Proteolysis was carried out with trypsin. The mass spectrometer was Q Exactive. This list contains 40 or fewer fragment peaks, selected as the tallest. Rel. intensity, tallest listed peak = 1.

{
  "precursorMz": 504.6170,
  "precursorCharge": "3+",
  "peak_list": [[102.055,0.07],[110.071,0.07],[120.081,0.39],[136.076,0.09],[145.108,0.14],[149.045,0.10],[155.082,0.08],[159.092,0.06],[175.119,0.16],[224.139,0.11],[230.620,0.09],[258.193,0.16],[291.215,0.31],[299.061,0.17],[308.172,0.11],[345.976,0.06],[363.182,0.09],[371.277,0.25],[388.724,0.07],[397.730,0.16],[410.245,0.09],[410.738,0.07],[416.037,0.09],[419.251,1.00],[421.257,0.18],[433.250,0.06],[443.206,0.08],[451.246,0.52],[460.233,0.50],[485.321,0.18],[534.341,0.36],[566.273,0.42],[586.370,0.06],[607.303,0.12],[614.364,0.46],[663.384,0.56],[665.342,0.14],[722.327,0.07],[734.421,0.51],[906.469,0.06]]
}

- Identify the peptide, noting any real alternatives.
  (itraq4)-LLYEALVDC(cam)K(itraq4)
Est. probability: 99%

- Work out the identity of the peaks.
  102.055 (imm E); 136.076 (imm Y); 145.108 (tag ion); 258.193 (b1); 291.215 (y1); 371.277 (b2); 451.246 (y2); 534.341 (b3); 566.273 (y3); 663.384 (b4); 665.342 (y4); 734.421 (b5)

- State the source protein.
  Eukaryotic translation initiation factor 3 subunit M (Eif3m, Q99JX4), residues 167 to 176.

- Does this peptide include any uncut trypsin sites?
  No, none.

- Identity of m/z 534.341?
  Peak at m/z 534.341, assigned b3: the first 3 residues (LLY), charge 1+.